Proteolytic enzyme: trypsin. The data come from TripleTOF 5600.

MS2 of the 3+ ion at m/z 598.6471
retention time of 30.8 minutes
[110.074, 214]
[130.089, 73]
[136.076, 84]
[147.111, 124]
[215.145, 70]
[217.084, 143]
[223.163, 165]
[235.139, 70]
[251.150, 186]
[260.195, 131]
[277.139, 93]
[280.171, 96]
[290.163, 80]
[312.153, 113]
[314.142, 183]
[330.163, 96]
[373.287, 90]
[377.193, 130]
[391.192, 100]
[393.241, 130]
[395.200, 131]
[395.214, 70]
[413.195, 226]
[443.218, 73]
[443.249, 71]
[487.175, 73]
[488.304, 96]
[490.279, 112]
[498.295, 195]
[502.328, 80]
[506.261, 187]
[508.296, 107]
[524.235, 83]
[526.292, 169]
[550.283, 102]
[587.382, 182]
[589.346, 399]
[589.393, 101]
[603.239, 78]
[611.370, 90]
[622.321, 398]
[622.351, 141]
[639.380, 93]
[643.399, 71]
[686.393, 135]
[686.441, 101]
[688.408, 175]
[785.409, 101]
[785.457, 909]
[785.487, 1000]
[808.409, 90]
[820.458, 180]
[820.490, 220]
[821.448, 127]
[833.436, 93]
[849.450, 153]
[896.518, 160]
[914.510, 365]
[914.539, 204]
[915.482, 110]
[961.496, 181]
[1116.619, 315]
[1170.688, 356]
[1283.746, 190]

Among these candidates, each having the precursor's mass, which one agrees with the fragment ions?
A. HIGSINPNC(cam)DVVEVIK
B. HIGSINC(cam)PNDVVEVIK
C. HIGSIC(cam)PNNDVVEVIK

Result: A, HIGSINPNC(cam)DVVEVIK. Matches (b and y ions) = 11 for A, 9 for B and 8 for C.

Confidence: 0.99
What each peak is: 147.111 y1; 260.195 y2; 488.304 y4; 587.382 y5; 686.441 y6; 961.496 y8; 251.150 b2; 395.200 b4; 508.296 b5; 622.321 b6; 833.436 b8; 290.163 b3-18; 377.193 b4-18; 490.279 b5-18; 280.171 a3